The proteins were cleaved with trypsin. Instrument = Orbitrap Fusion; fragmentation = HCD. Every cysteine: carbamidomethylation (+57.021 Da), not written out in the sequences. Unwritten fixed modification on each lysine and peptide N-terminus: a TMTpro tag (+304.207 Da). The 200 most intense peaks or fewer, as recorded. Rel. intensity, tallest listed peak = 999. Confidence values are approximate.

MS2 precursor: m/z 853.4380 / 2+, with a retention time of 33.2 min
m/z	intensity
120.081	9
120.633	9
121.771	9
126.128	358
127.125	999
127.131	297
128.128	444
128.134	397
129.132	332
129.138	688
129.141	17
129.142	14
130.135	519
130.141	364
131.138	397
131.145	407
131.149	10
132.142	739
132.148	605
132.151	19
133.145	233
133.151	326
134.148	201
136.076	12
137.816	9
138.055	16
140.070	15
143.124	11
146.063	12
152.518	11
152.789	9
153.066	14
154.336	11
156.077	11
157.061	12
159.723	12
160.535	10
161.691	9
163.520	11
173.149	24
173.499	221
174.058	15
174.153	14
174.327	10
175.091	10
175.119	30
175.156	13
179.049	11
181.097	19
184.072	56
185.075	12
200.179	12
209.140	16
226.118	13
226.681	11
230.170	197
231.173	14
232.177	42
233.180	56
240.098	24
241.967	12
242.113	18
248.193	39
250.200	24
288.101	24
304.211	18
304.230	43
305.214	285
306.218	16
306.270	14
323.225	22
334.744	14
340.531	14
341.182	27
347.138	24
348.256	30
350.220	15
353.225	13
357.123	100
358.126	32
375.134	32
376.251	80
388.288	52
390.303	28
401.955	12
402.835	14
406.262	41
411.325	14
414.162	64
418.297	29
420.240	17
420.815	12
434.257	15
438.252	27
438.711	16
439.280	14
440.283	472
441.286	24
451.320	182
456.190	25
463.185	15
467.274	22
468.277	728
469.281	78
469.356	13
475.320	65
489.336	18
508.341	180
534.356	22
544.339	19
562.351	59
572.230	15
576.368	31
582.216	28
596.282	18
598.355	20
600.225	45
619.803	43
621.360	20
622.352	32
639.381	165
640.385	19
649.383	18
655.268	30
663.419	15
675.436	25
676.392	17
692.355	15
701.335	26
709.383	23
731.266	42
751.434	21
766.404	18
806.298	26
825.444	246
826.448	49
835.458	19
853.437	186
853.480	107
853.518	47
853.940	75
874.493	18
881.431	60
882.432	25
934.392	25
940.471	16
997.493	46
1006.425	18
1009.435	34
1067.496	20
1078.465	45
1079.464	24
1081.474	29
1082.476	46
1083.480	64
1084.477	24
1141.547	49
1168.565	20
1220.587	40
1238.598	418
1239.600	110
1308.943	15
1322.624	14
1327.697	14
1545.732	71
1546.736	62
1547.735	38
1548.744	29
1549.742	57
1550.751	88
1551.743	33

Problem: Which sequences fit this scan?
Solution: YPGSGDGEMGK
Posterior probability: 99%
Also possible: nothing close

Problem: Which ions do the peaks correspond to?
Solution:
126.128	tag reporter
127.125	tag reporter
127.131	tag reporter
128.128	tag reporter
128.134	tag reporter
129.132	tag reporter
129.138	tag reporter
129.141	tag reporter
129.142	tag reporter
130.135	tag reporter
130.141	tag reporter
131.138	tag reporter
131.145	tag reporter
131.149	tag reporter
132.142	tag reporter
132.148	tag reporter
132.151	tag reporter
133.145	tag reporter
133.151	tag reporter
134.148	tag reporter
136.076	immonium Y
242.113	int. PGS
305.214	cleaved tag
306.218	cleaved tag 13C
375.134	int. GEMG
414.162	int. PGSGD
440.283	a1
441.286	a1 13C
451.320	y1
468.277	b1
469.281	b1 13C
508.341	y2
619.803	y10++
622.352	b3
639.381	y3
640.385	y3 13C
709.383	b4
766.404	b5
825.444	y5
826.448	y5 13C
853.437	precursor++
853.940	precursor++ 13C
881.431	b6
882.432	b6 13C
940.471	y6
997.493	y7
1067.496	b8
1141.547	y9
1220.587	y10-H2O
1238.598	y10
1239.600	y10 13C

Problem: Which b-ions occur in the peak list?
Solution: b1, b3, b4, b5, b6 and b8.

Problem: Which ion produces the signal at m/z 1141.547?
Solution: What appears at m/z 1141.547 is y9, namely the last 9 residues (GSGDGEMGK), charge 1+.